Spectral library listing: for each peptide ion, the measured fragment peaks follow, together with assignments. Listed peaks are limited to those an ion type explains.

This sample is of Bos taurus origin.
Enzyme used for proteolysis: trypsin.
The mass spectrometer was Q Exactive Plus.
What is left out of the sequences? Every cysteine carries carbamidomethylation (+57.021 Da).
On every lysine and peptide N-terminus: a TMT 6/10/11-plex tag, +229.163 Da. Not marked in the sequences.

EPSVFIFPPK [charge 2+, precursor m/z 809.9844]
570.380 -> 100 "y3+"
230.170 -> 90 "whole tag"
359.212 -> 78 "b1+"
376.275 -> 66 "y1+"
331.217 -> 43 "a1+"
789.433 -> 42 "b5+"
473.328 -> 38 "y2+"
902.516 -> 29 "b6+"
717.449 -> 27 "y4+"
642.365 -> 26 "b4+"
120.081 -> 26 "immonium F"
1049.583 -> 23 "b7+"
614.372 -> 18 "a4+"
543.295 -> 14 "b3+"
284.160 -> 12 "internal PSV"
431.229 -> 11 "internal PSVF"
1260.750 -> 11 "y9+"
266.149 -> 10 "internal PSV-H2O"
185.091 -> 8 "internal PS"
761.434 -> 8 "a5+"
167.082 -> 8 "internal PS-H2O"
1021.585 -> 6 "a7+"
552.369 -> 6 "y3-H2O+"
358.210 -> 5 "internal IFP"
456.265 -> 4 "b2+"
515.302 -> 4 "a3+"
261.159 -> 3 "internal FI"
830.532 -> 3 "y5+"
233.165 -> 3 "internal FI-CO"
800.978 -> 3 "precursor-H2O++"
334.177 -> 3 "internal SVF"
691.379 -> 3 "internal PSVFIF"
P(correct): 0.99

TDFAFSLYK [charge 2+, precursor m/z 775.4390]
230.170 -> 100 "whole tag"
120.081 -> 48 "immonium F"
376.275 -> 46 "y1+"
136.075 -> 37 "immonium Y"
446.243 -> 23 "b2+"
664.347 -> 16 "b4+"
593.312 -> 12 "b3+"
898.449 -> 11 "b6+"
539.339 -> 11 "y2+"
811.418 -> 10 "b5+"
565.314 -> 7 "a3+"
636.355 -> 6 "a4+"
886.520 -> 6 "y5+"
652.419 -> 6 "y3+"
1104.626 -> 6 "y7+"
303.223 -> 6 "a1+"
331.217 -> 5 "b1+"
783.423 -> 4 "a5+"
P(correct): 0.99